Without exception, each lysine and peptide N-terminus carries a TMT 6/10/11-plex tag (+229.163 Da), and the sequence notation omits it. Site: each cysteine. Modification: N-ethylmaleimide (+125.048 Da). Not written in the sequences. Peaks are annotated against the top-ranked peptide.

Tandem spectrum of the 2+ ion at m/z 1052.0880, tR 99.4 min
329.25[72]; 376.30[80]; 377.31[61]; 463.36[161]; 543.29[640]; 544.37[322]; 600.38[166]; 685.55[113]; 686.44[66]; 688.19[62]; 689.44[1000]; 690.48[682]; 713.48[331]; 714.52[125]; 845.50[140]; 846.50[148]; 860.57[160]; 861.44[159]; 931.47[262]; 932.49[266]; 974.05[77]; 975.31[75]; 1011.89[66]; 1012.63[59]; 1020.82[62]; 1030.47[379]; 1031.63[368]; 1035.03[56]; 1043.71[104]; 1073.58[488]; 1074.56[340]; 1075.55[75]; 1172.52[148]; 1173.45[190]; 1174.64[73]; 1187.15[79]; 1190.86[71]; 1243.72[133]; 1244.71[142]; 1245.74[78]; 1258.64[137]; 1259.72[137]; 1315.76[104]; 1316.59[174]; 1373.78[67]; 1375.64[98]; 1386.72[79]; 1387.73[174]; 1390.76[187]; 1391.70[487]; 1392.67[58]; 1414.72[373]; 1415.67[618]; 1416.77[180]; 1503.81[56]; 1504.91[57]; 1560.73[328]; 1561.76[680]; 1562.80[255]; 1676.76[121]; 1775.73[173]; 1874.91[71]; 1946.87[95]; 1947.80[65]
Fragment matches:
376.30,y1
463.36,y2
689.44,y4
845.50,y6
1073.58,y7
1172.52,y8
1243.72,y9
1390.76,y10
1503.81,y11
1560.73,y12
329.25,b1
543.29,b3
600.38,b4
713.48,b5
860.57,b6
931.47,b7
1258.64,b9
1315.76,b10
1414.72,b11
1373.78,y10-NH3
1012.63,b8-H2O
685.55,a5
1386.72,a11
714.52,b5 13C
1074.56,y7 13C
1259.72,b9 13C
1504.91,y11 13C
Ranked matches: {"VVDGIFAVCGVPESK": 0.99}
Mods: only the fixed ones; Formula: C90[13C]8H157N19[15N]2O27S; Precursor error: +6.0 ppm; Explained intensity: 46%; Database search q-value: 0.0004; Source protein: Histidine--tRNA ligase, mitochondrial (Hars2, Q99KK9); Location: 216-230; Taxon: Mus musculus; Neutral mass: 2102.161 Da; Order taken from the database: V2-D3, P12-E13

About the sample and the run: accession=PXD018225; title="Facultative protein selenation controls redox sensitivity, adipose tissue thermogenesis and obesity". The biological source of the sample is Mus musculus. Digest: trypsin. The peptide ions were fragmented by CID; the mass spectrometer was LTQ Orbitrap Velos. Fragment m/z values are accurate only to about 0.5.